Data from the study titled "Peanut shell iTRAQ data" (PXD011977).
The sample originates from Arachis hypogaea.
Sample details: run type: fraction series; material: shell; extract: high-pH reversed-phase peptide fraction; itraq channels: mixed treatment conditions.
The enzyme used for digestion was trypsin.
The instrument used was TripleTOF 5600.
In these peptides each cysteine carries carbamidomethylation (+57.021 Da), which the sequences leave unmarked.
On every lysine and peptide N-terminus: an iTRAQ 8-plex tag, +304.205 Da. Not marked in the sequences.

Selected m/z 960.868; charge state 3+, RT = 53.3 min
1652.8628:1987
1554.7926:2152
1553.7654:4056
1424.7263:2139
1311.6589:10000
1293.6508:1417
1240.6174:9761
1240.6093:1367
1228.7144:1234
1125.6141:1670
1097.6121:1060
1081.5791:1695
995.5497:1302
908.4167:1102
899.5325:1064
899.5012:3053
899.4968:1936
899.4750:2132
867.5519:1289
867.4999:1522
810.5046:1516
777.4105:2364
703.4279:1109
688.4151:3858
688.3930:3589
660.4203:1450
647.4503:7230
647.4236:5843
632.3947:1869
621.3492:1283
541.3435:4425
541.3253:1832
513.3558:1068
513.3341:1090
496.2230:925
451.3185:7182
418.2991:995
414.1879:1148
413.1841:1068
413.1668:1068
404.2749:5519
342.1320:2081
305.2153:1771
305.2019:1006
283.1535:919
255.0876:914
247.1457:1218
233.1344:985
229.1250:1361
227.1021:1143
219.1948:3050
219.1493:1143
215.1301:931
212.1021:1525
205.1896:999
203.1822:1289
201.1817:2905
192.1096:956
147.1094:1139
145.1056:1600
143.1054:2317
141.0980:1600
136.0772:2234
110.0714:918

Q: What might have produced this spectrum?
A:
1. VHFPNPEDAIEVFVDGYPVK (confidence 99%)

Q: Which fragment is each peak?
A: 110.0714 [immonium H], 136.0772 [immonium Y], 212.1021 [internal PN], 219.1493 [internal VF-CO], 227.1021 [internal PE], 247.1457 [internal VF], 305.2153 [whole tag], 342.1320 [internal PED], 404.2749 [b1], 413.1668 [internal PEDA], 451.3185 [y1], 541.3435 [b2], 647.4503 [y3], 660.4203 [a3], 688.4151 [b3], 777.4105 [b11(2+)], 810.5046 [y4], 899.5012 [b5], 1097.6121 [a7], 1125.6141 [b7], 1240.6174 [b8], 1293.6508 [b9-H2O], 1311.6589 [b9], 1424.7263 [b10], 1553.7654 [b11], 1652.8628 [b12]